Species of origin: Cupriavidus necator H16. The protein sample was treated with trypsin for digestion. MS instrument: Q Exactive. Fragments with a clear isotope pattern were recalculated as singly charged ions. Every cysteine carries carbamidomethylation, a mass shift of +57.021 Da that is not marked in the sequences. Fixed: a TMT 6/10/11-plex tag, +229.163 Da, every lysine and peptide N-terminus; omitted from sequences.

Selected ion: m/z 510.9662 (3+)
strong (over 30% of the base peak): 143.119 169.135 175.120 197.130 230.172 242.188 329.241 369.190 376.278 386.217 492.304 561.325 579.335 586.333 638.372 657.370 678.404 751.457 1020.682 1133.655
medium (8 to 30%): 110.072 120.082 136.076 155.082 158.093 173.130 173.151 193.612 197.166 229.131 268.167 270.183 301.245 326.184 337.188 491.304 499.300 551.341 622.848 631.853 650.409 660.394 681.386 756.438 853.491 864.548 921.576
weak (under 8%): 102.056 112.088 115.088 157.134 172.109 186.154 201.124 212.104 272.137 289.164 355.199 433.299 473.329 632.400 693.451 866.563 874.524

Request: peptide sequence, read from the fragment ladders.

A neutral mass of 1529.877 Da follows from the precursor at m/z 510.9662 with charge 3+.

With water plus a proton (19.018) as the starting point, the y ladder from the C-terminus reads:
y1 175.120: +156.102 = R
y(n) 289.164: +114.044 = maybe N, or G + G
y(n) 386.217: +97.053 = P
y(n) 499.300: +113.083 = L/I
y(n) 586.333: +87.033 = S
y(n) 657.370: +71.037 = A
y(n) 756.438: +99.068 = V
y(n) 853.491: +97.053 = P
Whole peptide (MH+) minus the last y ion: 677.39 = residues not identified by this step

From a start of one proton (1.007), the b ions read from the N-terminal end:
b1 329.241: +328.234 = V with the terminal +229.16
b2 492.304: +163.063 = Y
b3 579.335: +87.031 = S
b4 678.404: +99.069 = V
b6 874.524: +196.120 = a gap that may be P + V (this step gives no order)

So far the sequence reads VYSVPVASLP<gap 114.044>R, with masses in place of the unread parts. Read L as L or I.

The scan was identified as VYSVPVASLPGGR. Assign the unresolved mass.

The gap of 114.044 is GG, calculated 114.043.
Calculated mass 1529.877 Da; observed 1529.877 Da.

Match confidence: almost certain, 99%
Assignments: 175.120 -> y1, 289.164 -> y3, 386.217 -> y4, 193.612 -> y4²⁺, 499.300 -> y5, 586.333 -> y6, 657.370 -> y7, 756.438 -> y8, 853.491 -> y9, 329.241 -> b1, 492.304 -> b2, 579.335 -> b3, 678.404 -> b4, 874.524 -> b6, 158.093 -> y1-NH3, 272.137 -> y3-NH3, 369.190 -> y4-NH3, 561.325 -> b3-H2O, 660.394 -> b4-H2O, 301.245 -> a1, 551.341 -> a3, 650.409 -> a4, 155.082 -> int. PG, 169.135 -> int. VP-CO, 173.130 -> int. SL-CO, 197.130 -> int. VP, 201.124 -> int. SL, 212.104 -> int. PGG, 268.167 -> int. PVA, 355.199 -> int. PVAS, 112.088 -> imm. R-NH3, 136.076 -> imm. Y, 230.172 -> cleaved tag